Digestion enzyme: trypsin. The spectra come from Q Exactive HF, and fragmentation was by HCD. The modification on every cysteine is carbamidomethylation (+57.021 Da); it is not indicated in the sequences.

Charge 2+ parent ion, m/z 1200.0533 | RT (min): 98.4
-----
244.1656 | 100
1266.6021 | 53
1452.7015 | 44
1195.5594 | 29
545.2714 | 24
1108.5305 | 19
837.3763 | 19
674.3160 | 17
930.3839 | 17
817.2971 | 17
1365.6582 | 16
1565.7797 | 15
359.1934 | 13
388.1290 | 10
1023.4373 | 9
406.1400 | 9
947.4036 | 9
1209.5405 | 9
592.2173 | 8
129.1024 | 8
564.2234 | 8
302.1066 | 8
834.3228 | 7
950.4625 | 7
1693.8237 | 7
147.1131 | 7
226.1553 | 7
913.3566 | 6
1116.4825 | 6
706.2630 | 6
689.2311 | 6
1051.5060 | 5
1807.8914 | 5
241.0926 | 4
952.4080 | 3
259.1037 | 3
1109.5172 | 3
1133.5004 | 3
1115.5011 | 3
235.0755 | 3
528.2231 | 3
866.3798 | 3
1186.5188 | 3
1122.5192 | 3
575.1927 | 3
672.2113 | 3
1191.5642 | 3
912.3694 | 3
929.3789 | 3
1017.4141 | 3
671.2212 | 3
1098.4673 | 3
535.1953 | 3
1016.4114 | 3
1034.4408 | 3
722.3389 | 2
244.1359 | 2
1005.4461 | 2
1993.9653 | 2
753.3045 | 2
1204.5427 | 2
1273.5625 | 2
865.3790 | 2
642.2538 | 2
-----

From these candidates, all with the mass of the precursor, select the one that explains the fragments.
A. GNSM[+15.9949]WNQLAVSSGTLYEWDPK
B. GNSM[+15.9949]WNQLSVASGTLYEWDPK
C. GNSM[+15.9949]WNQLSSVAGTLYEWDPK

The answer is B.

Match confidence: 99%
What each peak is:
147.1131  y1+
244.1656  y2+
359.1934  y3+
545.2714  y4+
674.3160  y5+
837.3763  y6+
950.4625  y7+
1051.5060  y8+
1108.5305  y9+
1195.5594  y10+
1266.6021  y11+
1365.6582  y12+
1452.7015  y13+
1565.7797  y14+
1693.8237  y15+
1807.8914  y16+
1993.9653  y17+
259.1037  b3+
406.1400  b4+
592.2173  b5+
706.2630  b6+
834.3228  b7+
947.4036  b8+
1034.4408  b9+
1133.5004  b10+
1204.5427  b11+
129.1024  y1-H2O+
226.1553  y2-H2O+
241.0926  b3-H2O+
388.1290  b4-H2O+
528.2231  b5-CH4SO+
575.1927  b5-NH3+
689.2311  b6-NH3+
817.2971  b7-NH3+
930.3839  b8-NH3+
1016.4114  b9-H2O+
1017.4141  b9-NH3+
1115.5011  b10-H2O+
1116.4825  b10-NH3+
1186.5188  b11-H2O+
1273.5625  b12-H2O+
564.2234  a5+
235.0755  int SM[+15.9949]
535.1953  int NSM[+15.9949]W